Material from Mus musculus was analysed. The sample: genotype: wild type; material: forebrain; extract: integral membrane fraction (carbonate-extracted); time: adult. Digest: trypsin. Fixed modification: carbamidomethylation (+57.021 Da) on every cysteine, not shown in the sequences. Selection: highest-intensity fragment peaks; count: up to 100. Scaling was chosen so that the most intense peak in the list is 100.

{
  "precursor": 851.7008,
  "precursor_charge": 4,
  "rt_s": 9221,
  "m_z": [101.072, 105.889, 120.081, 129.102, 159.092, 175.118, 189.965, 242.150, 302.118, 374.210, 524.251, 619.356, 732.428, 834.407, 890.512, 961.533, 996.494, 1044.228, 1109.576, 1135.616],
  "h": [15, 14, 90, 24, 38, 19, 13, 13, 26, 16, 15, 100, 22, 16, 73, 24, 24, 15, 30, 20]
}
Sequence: KNPFSFFAGIFQAWITALGTASSAGTLPVTFR
ID confidence: fairly confident, 90%
Not ruled out: none close
Molecular formula: C162H239N39O42
Mass error: -0.7 ppm
Explained intensity: 77%
Bonds covered: 8 of 31
Precursor neutral mass: 3402.774 Da
Residues whose order the peaks leave open: K1-G9, F11-A21, G25-T26, P28-F31
Identified fragments: 619.356 -> y5, 120.081 -> immonium F, 890.512 -> y8, 159.092 -> immonium W, 1109.576 -> b10, 996.494 -> b9, 961.533 -> y9, 732.428 -> y6, 1135.616 -> y11, 175.118 -> y1, 101.072 -> immonium Q, 242.150 -> int. AGI